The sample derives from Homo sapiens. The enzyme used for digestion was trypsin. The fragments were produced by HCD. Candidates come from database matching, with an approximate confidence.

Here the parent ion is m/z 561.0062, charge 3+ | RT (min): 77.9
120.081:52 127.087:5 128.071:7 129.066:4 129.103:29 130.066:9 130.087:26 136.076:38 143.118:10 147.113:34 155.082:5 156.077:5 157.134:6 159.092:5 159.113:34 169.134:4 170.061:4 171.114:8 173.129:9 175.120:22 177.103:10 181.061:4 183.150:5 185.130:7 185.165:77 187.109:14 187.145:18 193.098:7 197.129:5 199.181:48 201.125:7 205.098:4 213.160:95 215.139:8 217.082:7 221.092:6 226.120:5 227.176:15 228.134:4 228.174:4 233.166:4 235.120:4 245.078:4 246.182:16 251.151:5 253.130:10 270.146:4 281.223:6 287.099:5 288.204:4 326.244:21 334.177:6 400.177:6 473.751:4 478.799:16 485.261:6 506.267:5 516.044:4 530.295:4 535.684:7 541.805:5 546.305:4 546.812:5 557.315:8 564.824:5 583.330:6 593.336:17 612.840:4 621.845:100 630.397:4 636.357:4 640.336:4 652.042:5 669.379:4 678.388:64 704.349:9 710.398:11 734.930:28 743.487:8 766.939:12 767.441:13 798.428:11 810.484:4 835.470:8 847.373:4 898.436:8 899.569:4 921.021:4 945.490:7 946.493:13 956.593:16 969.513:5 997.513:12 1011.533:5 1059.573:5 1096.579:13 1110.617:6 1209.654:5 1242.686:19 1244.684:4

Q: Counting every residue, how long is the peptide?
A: 17 amino acid residues.

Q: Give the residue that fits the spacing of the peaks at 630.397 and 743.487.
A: Here the gap is 113.090, a match for leucine or isoleucine (L/I) with its residue mass of 113.084.

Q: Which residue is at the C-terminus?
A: Lysine [K].

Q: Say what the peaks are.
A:
147.113,y1 +K
246.182,y2 +V
173.129,y3++ +V
630.397,y5 +RE
743.487,y6 +L
899.569,y8 +GV
956.593,y9 +G
478.799,y9++
564.824,y11++ +GD
593.336,y12++ +G
1242.686,y13 +G
621.845,y13++
678.388,y14++ +I
734.930,y15++ +I
213.160,b2 +VL
326.244,b3 +I
129.103,y1-H2O
130.087,y1-NH3
228.174,y2-H2O
612.840,y13-H2O++
669.379,y14-H2O++
185.165,a2
143.118,internal IG-CO
171.114,internal IG
199.181,internal LI-CO
227.176,internal LI
228.134,internal IGG
287.099,internal GGGD

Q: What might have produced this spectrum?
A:
* VLIIGGGDGGVLREVVK (0.99)

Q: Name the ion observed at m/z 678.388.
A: The ion y14++ accounts for m/z 678.388: the last 14 residues (IGGGDGGVLREVVK), charge 2+.

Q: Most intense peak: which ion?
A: Peak at m/z 621.845, assigned y13++: the last 13 residues (GGGDGGVLREVVK), charge 2+.